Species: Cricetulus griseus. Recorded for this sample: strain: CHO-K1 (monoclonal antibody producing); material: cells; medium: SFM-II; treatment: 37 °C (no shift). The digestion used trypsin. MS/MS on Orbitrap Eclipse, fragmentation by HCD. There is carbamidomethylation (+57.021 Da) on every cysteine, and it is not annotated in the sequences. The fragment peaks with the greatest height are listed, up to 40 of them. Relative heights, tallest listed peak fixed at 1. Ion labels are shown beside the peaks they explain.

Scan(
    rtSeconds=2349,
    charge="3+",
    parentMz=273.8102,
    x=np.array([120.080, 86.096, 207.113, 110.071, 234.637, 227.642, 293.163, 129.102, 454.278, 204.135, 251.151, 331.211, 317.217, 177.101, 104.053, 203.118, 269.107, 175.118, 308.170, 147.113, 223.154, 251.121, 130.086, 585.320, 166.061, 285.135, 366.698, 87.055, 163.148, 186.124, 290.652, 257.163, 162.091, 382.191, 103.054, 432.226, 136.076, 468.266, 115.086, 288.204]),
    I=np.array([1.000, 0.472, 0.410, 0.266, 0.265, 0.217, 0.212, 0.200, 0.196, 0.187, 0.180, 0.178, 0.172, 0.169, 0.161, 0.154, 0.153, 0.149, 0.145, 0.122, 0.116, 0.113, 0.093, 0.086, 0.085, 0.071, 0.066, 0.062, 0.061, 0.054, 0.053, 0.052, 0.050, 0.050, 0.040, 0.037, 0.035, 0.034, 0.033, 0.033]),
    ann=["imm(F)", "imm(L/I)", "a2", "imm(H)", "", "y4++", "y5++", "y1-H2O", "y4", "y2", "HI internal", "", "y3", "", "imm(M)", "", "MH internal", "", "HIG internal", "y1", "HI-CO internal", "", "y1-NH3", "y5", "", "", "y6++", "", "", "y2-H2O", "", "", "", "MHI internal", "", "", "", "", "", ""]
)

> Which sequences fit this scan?
SFMHIGK, 99%

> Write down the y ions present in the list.
y1, y2, y3, y4, y5 and y6.

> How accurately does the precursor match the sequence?
A theoretical m/z of 273.8109 puts the error at -2.6 ppm.

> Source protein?
GDP-mannose 4,6 dehydratase (GMDS, Q8K3X3), residues 288 to 294 (shared; other genes: 1).

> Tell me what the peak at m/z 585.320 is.
Ion: y5. m/z: 585.320. Corresponds to the last 5 residues (MHIGK), charge 1+.